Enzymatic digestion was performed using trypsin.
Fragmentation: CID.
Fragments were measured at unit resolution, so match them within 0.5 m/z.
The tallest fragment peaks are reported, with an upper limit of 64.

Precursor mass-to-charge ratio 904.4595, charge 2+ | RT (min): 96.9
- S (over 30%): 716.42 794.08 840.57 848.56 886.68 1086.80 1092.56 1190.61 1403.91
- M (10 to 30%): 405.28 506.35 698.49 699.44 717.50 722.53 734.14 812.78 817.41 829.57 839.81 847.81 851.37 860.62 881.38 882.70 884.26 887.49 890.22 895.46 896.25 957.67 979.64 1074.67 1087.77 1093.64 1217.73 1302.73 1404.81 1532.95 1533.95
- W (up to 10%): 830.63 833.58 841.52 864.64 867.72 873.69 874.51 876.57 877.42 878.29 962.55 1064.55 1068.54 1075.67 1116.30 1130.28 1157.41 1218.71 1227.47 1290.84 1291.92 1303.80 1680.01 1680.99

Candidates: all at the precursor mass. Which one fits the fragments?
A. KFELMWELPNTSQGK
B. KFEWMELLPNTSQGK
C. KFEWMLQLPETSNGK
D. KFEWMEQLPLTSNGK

D (KFEWMEQLPLTSNGK).

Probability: 99%
Interpreted peaks:
716.42 y7
1092.56 b8
840.57 y14(2+)
1403.91 y12
1086.80 y10
1093.64 b8 M+1
829.57 y8
717.50 y7 M+1
1217.73 y11
1404.81 y12 M+1
895.46 p-H2O(2+)
979.64 b7
957.67 y9
1302.73 b10
722.53 b5
506.35 y5
699.44 y7-NH3
1087.77 y10 M+1
405.28 y4 or b3
851.37 b6
1532.95 y13
698.49 y7-H2O
1074.67 b8-H2O
1533.95 y13 M+1
1075.67 b8-H2O M+1
1680.99 y14 M+1
1303.80 b10 M+1
1218.71 y11 M+1
833.58 b6-H2O
830.63 y8 M+1
1680.01 y14
962.55 b7-NH3